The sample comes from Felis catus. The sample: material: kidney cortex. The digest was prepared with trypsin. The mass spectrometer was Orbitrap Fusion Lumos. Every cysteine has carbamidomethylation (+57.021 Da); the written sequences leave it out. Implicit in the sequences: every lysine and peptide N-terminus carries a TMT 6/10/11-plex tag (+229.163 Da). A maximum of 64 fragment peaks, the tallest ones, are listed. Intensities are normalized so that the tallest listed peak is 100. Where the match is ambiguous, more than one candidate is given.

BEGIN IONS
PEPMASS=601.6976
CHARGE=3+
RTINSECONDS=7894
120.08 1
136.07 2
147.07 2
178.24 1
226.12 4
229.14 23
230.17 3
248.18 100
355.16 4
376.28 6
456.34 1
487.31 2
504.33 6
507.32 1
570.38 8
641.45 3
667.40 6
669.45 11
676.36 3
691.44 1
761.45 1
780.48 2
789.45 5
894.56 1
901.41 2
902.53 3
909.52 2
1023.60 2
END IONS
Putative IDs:
#1 ILNVPQELYQK [very strong, 99%]
PTMs: only the fixed ones
Elemental formula: C78[13C]8H141N17[15N]2O22
Calculated monoisotopic mass: 1802.0708 Da
Cleavages seen: 8 of 10
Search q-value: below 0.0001
Neutral mass: 1802.071 Da
Residues the ladder does not order: I1-L2, P5-Q6
Fragment ions: {"b4": 669.45, "b3": 570.38, "y1": 376.28, "y3": 667.40, "y2": 504.33, "int(PQE)": 355.16, "whole tag": 230.17, "a4": 641.45, "y4": 780.48, "imm. Y": 136.07, "b7": 1023.60, "y2-NH3": 487.31, "y5": 909.52, "b2": 456.34, "b6": 894.56}